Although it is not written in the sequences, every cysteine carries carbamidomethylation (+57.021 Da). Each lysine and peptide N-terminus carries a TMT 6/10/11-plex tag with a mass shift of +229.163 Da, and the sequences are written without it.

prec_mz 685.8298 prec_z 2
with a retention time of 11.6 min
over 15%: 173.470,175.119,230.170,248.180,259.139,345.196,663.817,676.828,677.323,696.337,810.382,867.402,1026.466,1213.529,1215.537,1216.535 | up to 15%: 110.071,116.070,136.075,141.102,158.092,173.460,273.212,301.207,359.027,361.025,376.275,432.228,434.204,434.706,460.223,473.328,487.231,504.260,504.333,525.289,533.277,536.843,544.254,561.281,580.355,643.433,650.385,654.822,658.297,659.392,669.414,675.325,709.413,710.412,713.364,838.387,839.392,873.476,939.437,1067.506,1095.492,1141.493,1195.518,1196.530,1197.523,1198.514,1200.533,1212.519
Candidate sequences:
* DSTYNGPMTR: almost certain
Mods: only the fixed ones
Formula: C54[13C]4H92N15[15N]O20S
Theoretical neutral mass: 1369.6499 Da
Matched intensity: 46%
Cleavages seen: 8 of 9
Protein match: Ctp-dependent diacylglycerol kinase-like protein (CTHT_0006610, G0RYG5)
Protein positions: 31-40
Organism: Chaetomium thermophilum
Measured neutral mass: 1369.645 Da
Annotation:
- y1 +R, 175.12
- y4 +PMT, 504.26
- y5 +G, 561.28
- y6 +N, 675.33
- y7 +Y, 838.39
- y8 +T, 939.44
- y9 +S, 1026.47
- b1 +D, 345.20
- b2 +S, 432.23
- b3 +T, 533.28
- b4 +Y, 696.34
- b5 +N, 810.38
- b6 +G, 867.40
- b8 +PM, 1095.49
- y1-NH3, 158.09
- y2-NH3, 259.14
- y4-NH3, 487.23
- y5-NH3, 544.25
- y6-NH3, 658.30
- a8, 1067.51
- prec-H2O++, 676.83
- prec-NH3++, 677.32
- Y immonium, 136.08
- cleaved tag, 230.17

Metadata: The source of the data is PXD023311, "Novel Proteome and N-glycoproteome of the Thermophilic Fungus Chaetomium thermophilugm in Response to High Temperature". The analysed material came from Thermochaetoides thermophila. Experimental condition: strain: CGMCC 3.17990; material: mycelium; medium: CCM medium; time: 3 days growth; temperature: 30, 50 and 55 °C mixed in one TMT set; fraction: 13. Digestion: trypsin. Spectra were acquired by HCD fragmentation; the instrument was Q Exactive Plus.